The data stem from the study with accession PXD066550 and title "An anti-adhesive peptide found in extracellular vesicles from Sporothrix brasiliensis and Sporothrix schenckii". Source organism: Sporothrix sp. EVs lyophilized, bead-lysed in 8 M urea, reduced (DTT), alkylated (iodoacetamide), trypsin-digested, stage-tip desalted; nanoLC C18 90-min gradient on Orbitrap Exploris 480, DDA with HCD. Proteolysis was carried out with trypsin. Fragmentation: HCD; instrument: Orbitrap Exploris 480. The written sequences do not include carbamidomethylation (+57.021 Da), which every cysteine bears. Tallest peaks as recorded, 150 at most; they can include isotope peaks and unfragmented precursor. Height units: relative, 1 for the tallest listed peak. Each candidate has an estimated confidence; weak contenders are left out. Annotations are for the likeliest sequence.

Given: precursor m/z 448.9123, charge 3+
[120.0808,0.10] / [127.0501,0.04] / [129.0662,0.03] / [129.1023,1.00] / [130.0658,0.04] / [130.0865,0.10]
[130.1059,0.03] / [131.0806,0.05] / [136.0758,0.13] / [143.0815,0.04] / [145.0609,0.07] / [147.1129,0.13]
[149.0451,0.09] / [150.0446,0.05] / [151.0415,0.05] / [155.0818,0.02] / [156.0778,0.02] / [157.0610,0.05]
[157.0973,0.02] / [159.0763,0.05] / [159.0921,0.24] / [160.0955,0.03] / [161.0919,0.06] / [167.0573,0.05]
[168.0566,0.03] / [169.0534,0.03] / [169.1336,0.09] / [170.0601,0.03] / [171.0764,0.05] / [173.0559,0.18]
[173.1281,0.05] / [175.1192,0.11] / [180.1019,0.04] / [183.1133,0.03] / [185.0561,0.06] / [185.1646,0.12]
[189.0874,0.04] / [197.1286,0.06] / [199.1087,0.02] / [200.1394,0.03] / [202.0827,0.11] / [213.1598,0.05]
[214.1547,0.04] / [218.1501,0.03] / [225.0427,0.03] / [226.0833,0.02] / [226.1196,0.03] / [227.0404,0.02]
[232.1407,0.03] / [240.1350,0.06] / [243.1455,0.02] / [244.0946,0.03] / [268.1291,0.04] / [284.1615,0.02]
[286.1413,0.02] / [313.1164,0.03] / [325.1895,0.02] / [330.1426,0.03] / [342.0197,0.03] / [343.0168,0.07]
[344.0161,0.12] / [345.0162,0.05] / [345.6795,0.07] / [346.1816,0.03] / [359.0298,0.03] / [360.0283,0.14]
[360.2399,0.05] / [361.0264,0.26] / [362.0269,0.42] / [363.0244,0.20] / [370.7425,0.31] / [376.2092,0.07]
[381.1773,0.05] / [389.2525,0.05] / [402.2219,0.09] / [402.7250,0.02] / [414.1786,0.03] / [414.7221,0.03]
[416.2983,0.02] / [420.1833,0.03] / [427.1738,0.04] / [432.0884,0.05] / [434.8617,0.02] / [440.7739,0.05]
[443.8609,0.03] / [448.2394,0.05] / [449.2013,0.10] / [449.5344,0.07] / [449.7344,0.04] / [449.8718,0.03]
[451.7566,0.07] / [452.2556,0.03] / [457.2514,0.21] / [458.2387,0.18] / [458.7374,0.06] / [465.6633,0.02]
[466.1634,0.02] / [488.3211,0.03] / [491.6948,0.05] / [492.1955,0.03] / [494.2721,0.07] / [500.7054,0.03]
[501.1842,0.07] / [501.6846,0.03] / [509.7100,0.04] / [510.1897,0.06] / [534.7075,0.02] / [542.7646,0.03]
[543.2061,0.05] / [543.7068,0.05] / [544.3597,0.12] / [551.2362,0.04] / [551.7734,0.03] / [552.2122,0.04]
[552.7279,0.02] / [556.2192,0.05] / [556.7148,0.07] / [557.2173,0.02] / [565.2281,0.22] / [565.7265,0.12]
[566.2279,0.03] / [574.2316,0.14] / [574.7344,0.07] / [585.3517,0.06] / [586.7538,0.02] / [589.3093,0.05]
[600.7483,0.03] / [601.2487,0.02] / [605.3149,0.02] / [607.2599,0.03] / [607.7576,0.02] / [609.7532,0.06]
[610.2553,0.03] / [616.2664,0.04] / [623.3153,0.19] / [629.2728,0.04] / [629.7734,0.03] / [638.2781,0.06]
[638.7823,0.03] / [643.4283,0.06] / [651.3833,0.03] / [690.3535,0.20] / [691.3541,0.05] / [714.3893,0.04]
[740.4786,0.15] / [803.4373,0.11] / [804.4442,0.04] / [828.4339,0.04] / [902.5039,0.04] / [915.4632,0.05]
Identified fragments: {"175.1192": "y1", "185.0561": "b2-NH3", "202.0827": "b2", "232.1407": "y2", "313.1164": "b3-NH3", "330.1426": "b3", "345.6795": "y6(2+)", "346.1816": "y6(2+)+i", "360.2399": "y3", "402.2219": "y7(2+)", "402.7250": "y7(2+)+i", "451.7566": "y8(2+)", "452.2556": "y8(2+)+i", "457.2514": "y4-H2O", "458.2387": "y4-NH3", "589.3093": "y5", "690.3535": "y6", "691.3541": "y6+i", "803.4373": "y7", "804.4442": "y7+i", "902.5039": "y8"}
Best candidate: SNQIVITNDKGR (0.99)
Theoretical neutral mass: 1343.7157 Da
Error: -0.5 ppm
Matched intensity: 15%
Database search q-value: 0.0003
Measured neutral mass: 1343.715 Da
Stretches of unproven order: S1-N2, N8-D9